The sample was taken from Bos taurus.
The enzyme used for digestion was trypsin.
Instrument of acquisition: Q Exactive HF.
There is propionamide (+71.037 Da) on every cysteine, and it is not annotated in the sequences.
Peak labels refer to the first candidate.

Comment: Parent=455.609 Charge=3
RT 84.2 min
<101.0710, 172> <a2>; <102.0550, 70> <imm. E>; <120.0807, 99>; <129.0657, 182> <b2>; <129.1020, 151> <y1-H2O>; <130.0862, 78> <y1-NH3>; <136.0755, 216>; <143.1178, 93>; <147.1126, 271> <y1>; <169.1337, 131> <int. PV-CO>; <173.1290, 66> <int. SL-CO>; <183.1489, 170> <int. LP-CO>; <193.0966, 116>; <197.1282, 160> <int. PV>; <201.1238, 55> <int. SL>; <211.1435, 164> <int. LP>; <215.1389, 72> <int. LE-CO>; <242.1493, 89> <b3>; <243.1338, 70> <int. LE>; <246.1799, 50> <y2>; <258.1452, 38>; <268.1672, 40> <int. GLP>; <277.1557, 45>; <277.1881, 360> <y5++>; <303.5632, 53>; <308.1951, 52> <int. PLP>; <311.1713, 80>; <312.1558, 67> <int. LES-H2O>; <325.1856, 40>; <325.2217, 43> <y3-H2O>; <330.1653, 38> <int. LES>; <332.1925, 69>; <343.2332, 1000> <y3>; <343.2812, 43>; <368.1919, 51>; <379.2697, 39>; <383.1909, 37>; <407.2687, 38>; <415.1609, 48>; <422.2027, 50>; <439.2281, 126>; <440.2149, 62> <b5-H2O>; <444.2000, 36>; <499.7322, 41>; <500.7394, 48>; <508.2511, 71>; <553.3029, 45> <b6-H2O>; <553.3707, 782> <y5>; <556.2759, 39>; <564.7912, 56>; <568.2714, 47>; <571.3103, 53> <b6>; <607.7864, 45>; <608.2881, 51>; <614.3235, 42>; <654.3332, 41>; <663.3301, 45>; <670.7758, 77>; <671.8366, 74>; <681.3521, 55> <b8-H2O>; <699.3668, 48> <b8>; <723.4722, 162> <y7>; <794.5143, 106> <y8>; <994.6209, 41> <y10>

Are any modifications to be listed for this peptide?
No, nothing to report.

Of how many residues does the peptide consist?
Peptide length = 14 residues.

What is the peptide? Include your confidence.
GALESLAGLPLPVK
ID confidence: high

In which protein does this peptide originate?
Xaa-Arg dipeptidase (PM20D2, G3X6X9), residues 139 to 152.